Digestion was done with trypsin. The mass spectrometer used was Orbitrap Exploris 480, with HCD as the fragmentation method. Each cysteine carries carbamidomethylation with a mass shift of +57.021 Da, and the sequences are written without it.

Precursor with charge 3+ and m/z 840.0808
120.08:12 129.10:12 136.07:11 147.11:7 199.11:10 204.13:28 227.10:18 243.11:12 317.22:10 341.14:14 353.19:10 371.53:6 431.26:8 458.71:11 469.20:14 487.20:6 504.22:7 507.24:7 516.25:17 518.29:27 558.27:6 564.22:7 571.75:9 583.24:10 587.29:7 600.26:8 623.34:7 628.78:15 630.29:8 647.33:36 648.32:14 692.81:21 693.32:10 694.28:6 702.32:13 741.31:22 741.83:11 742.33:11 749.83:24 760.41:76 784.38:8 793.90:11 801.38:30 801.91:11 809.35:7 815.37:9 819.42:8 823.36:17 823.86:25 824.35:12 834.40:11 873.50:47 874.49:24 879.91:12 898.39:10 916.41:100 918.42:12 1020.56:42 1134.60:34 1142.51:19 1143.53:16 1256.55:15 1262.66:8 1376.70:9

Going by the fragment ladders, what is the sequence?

Given a precursor m/z of 840.0808 and a charge of 3+, the neutral mass equals 2517.221 Da.

Series: y; read from: C-terminus; start: water plus a proton (19.018):
y1 147.11: +128.09 = K
y2 204.13: +57.02 = G
y3 317.22: +113.09 = L/I
y4 431.26: +114.04 = N
y5 518.29: +87.03 = S
y6 647.33: +129.04 = E
y7 760.41: +113.08 = L/I
y8 873.50: +113.09 = L/I
y9 1020.56: +147.06 = F
y10 1134.60: +114.04 = N
y11 1262.66: +128.06 = Q
y12 1376.70: +114.04 = N
Subtract the last y ion from the whole peptide (MH+): 1141.53 = a gap (residues unknown)

b ions, from the N-terminus, starting at a proton (1.007):
b? 353.19: +352.18 = a gap (residues unknown)
b? 516.25: +163.06 = Y
b? 587.29: +71.04 = A
b? 702.32: +115.03 = D
b? 801.38: +99.06 = V
b? 916.41: +115.03 = D
b? 1142.51: +226.10 = a mass that would fit E + P
b? 1256.55: +114.04 = N

These singly charged ions give only part of the sequence: {352.18}YADVD{226.10}NQNFLLESNLGK. Leu and Ile weigh the same, so both are written L.

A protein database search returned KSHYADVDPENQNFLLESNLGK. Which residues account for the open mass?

352.18 Da is KSH, whose residues add up to 352.186.
226.10 Da is PE, whose residues add up to 226.095.
Calculated mass 2517.214 Da; observed 2517.221 Da.

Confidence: high
What each peak is:
120.08: Imm-F
129.10: y1-18
136.07: Imm-Y
147.11: y1
199.11: b2-17
204.13: y2
227.10: int(PE)
243.11: int(NQ)
317.22: y3
341.14: int(PEN)
353.19: b3
431.26: y4
458.71: b8^2
469.20: int(PENQ)
504.22: int(NQNF)
507.24: b9^2
516.25: b4
518.29: y5
571.75: b10^2
583.24: int(PENQN)
587.29: b5
623.34: y11-17^2
628.78: b11^2
647.33: y6
692.81: b12^2
702.32: b6
741.31: b13-17^2
749.83: b13^2
760.41: y7
801.38: b7
801.91: y14^2
823.36: b14^2
823.86: b14^2 13C
834.40: precursor-17^3
873.50: y8
879.91: b15^2
898.39: b8-18
916.41: b8
1020.56: y9
1134.60: y10
1142.51: b10
1143.53: y20-17^2
1256.55: b11
1262.66: y11
1376.70: y12